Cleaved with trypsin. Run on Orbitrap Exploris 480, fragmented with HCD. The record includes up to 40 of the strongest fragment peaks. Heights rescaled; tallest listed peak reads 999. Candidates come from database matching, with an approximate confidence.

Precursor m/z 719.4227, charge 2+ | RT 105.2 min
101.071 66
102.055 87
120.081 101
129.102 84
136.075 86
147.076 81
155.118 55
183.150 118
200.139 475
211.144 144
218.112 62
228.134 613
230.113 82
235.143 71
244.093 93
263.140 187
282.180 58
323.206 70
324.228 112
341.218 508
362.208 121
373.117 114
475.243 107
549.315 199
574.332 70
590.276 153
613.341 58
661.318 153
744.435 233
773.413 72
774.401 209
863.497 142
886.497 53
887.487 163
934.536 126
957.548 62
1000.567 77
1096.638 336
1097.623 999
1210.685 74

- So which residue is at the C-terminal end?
  K, that is, lysine.

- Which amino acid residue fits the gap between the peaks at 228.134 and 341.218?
  gap=113.084; residue=leucine or isoleucine (L/I); residue mass=113.084

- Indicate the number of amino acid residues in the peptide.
  A total of 14 residues.

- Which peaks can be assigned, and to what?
  129.102 is y1-H2O, 183.150 is internal-LP-CO, 200.139 is a2, 211.144 is internal-LP, 228.134 is b2, 244.093 is internal-AN(deam)G, 323.206 is b3-H2O, 324.228 is internal-LLP, 341.218 is b3, 475.243 is y5, 549.315 is y11++, 590.276 is y6, 661.318 is y7, 774.401 is y8, 887.487 is y9, 1000.567 is y10, 1097.623 is y11, 1210.685 is y12

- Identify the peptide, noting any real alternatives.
  NLLPLIIAN(deam)GGVDK
Match confidence: very high
Alternative assignments: none

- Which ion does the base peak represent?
  Identity of m/z 1097.623: y11 - the last 11 residues (PLIIANGGVDK), charge 1+.

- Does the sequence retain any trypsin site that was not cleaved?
  Missed sites: 0.

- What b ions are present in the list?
  b2 and b3.